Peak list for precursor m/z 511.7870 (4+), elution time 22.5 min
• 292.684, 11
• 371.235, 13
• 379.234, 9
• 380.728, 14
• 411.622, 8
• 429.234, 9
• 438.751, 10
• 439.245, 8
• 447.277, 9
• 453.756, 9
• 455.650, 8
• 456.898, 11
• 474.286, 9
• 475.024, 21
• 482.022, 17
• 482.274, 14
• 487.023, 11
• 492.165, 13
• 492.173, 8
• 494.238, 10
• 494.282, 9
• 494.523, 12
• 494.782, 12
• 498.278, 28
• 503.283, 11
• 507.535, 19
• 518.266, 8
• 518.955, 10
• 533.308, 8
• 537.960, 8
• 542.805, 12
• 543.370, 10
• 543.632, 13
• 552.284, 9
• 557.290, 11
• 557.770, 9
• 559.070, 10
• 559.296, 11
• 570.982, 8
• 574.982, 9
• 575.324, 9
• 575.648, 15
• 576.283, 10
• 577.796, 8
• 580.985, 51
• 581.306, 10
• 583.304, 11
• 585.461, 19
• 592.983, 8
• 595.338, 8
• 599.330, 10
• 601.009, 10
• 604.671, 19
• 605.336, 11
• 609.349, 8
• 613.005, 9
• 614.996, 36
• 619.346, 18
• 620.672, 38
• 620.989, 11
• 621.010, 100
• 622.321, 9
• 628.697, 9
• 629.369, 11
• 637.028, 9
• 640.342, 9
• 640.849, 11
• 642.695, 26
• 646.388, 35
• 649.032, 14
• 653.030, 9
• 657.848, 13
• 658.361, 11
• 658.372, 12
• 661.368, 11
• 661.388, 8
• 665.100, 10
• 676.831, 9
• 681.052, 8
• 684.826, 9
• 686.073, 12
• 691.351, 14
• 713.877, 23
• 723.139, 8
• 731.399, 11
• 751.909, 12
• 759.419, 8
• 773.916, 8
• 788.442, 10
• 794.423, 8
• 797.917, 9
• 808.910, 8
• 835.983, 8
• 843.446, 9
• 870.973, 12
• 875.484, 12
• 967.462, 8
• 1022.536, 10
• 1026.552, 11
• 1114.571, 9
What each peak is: y7^2 at 447.277, y15^3 at 620.672, y16^3 +I at 658.372, b5^2 at 292.684, b7 +FG at 788.442, b8 +S at 875.484, b9 +F at 1022.536, b11^2 +EK at 640.342, b12^2 +F at 713.877, b13^3 +K at 518.955, b15^3 +EK at 604.671, y8-17^2 at 503.283, b8-18^2 at 429.234, parent-17^4 at 507.535, b11^2+i at 640.849
Peptide call: AIKRDFGSFEKFKEKLT - 0.99
Explained intensity: 16%
Backbone bonds with an ion: 11 of 16
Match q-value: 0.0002
Protein match: Superoxide dismutase [Mn], mitochondrial (Sod2, P09671)
Residues: 120-136

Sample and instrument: Sample organism: Mus musculus. Experimental condition: material: liver; extract: endogenous peptide extract. No enzymatic digestion preceded the measurement of these peptides. Instrument: timsTOF HT.